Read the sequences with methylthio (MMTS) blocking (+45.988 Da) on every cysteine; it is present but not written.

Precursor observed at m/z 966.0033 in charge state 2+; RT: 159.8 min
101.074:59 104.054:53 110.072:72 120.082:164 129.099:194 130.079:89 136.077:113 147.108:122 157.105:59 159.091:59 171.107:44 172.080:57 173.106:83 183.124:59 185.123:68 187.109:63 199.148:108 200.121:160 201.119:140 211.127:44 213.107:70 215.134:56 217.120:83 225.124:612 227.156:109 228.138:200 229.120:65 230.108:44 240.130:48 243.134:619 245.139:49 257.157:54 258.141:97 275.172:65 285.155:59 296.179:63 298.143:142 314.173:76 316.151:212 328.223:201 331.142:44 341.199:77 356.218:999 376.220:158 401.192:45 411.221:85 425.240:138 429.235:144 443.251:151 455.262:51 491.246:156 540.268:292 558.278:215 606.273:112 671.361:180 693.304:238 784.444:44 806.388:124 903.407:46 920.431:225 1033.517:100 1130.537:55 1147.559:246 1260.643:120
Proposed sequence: (ac)-SLLSDLINLNLSDDTQK (0.99)
PTMs: acetylation on the N-terminus
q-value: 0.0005
Precursor neutral mass: 1929.992 Da
Order not fixed by the main ion series: S1-L2, Q16-K17
Explained peaks:
- 225.124: b2-H2O
- 229.120: int(DL)
- 243.134: b2
- 258.141: y2-NH3
- 275.172: y2
- 316.151: int(LSD)
- 328.223: a3
- 356.218: b3
- 376.220: y3
- 425.240: b4-H2O
- 429.235: int(LLSD)
- 443.251: b4
- 455.262: int(INLN)
- 491.246: y4
- 540.268: b5-H2O
- 558.278: b5
- 606.273: y5
- 671.361: b6
- 693.304: y6
- 784.444: b7
- 806.388: y7
- 903.407: y8-NH3
- 920.431: y8
- 1033.517: y9
- 1130.537: y10-NH3
- 1147.559: y10
- 1260.643: y11

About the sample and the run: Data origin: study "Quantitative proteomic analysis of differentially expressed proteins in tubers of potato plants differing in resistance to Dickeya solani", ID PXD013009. Derived from Solanum tuberosum. Sample details: material: tuber tissue. Digestion protease: trypsin. MS/MS acquired on Q Exactive.